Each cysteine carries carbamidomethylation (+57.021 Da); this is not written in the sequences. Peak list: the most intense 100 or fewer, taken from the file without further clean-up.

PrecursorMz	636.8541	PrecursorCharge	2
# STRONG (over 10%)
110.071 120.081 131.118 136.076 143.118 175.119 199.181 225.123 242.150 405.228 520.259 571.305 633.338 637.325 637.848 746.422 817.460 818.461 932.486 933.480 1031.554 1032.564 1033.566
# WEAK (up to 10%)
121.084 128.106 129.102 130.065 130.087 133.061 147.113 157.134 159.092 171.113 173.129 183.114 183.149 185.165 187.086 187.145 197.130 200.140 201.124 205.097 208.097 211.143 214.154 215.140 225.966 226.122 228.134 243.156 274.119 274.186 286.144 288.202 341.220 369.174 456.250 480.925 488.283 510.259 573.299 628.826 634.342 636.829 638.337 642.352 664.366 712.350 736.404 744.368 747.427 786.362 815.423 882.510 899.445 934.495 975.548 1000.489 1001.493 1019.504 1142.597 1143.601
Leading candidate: LQVDALIDMVR
ID confidence: near certain, 99%
Alternatives: n/a
Modified residues: none | Intensity explained: 52% | Backbone bonds with an ion: 9 of 10 | Measured neutral mass: 1271.694 Da | Order not shown by the fragments: L1-Q2
Fragment ions:
175.119,y_1
200.140,QV-CO internal
214.154,a_2
225.123,b_2-NH3
228.134,QV internal
242.150,b_2
243.156,b_2 isotope
274.186,y_2
341.220,b_3
405.228,y_3
456.250,b_4
510.259,b_5-NH3
520.259,y_4
571.305,y_10-H2O 2+
633.338,y_5
634.342,y_5 isotope
746.422,y_6
747.427,y_6 isotope
817.460,y_7
818.461,y_7 isotope
932.486,y_8
1031.554,y_9
1032.564,y_9 isotope
1033.566,y_9 2nd isotope
1142.597,y_10-NH3
1143.601,y_10-NH3 isotope

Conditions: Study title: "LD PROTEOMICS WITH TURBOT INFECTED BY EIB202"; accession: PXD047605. Sample from Scophthalmus maximus. Recorded for this sample: material: liver lipid droplets; time: 48 hours post-injection; treatment: PBS injection (control). Protease: trypsin. MS2 spectra: HCD, acquired on Q Exactive HF.